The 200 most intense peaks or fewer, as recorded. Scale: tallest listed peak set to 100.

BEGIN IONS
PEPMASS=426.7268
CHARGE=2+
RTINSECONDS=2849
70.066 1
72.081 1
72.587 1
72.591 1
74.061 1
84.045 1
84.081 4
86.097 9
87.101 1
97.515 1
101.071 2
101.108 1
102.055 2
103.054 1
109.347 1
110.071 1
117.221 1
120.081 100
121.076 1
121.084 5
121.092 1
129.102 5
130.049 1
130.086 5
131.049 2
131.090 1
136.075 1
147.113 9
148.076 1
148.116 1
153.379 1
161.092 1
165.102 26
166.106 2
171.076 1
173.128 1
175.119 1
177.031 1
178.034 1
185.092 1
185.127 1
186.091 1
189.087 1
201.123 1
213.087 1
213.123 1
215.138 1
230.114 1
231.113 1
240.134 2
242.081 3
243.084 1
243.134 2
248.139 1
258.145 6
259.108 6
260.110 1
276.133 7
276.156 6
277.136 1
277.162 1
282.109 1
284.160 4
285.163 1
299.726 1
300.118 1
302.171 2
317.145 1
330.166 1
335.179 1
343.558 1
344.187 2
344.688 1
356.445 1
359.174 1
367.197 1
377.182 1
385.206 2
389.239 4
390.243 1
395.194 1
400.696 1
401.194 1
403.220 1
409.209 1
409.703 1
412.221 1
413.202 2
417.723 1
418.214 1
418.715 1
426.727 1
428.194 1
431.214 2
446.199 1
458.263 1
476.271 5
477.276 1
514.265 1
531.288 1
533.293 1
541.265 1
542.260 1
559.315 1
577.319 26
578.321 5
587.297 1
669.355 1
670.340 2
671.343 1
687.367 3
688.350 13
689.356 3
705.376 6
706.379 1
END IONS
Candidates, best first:
1. FQTSLEK [0.99]
Modifications: none
Precursor error: +0.2 ppm
Matched intensity: 80%
Measured neutral mass: 851.439 Da
Annotated peaks: 74.061 is Imm-T, 84.045 is Imm-E-H2O, 84.081 is Imm-K-NH3, 86.097 is Imm-L/I, 87.101 is Imm-L/I M+1, 101.071 is Imm-Q, 101.108 is Imm-K, 102.055 is Imm-E, 120.081 is Imm-F, 121.084 is Imm-F M+1, 129.102 is y1-H2O, 130.086 is y1-NH3, 131.090 is y1-NH3 M+1, 147.113 is y1, 148.116 is y1 M+1, 161.092 is TS-CO internal, 171.076 is TS-H2O internal, 173.128 is SL-CO internal, 189.087 is TS internal, 201.123 is SL internal, 215.138 is LE-CO internal, 230.114 is QT internal, 243.134 is LE internal, 248.139 is a2, 258.145 is y2-H2O, 259.108 is b2-NH3, 260.110 is b2-NH3 M+1, 276.133 is b2, 276.156 is y2, 277.136 is b2 M+1, 277.162 is y2 M+1, 284.160 is TSL-H2O internal, 285.163 is TSL-H2O internal M+1, 302.171 is TSL internal, 317.145 is QTS internal, 330.166 is SLE internal, 344.187 is y6-H2O^2, 344.688 is y6-H2O^2 M+1, 359.174 is b3-H2O, 377.182 is b3, 389.239 is y3, 390.243 is y3 M+1, 417.723 is precursor-H2O^2, 418.214 is precursor-NH3^2, 418.715 is precursor-NH3^2 M+1, 426.727 is precursor^2, 431.214 is TSLE internal, 446.199 is b4-H2O, 458.263 is y4-H2O, 476.271 is y4, 477.276 is y4 M+1, 577.319 is y5, 578.321 is y5 M+1, 687.367 is y6-H2O, 688.350 is y6-NH3, 689.356 is y6-NH3 M+1, 705.376 is y6, 706.379 is y6 M+1

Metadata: Species of origin: Arabidopsis thaliana. Sample conditions: material: seedlings; time: 8 days growth, 6 h biotin labelling; medium: liquid medium; extract: streptavidin-purified biotinylated proteins, on-bead trypsin digest. enzyme=trypsin. The peptides were measured on Q Exactive Plus.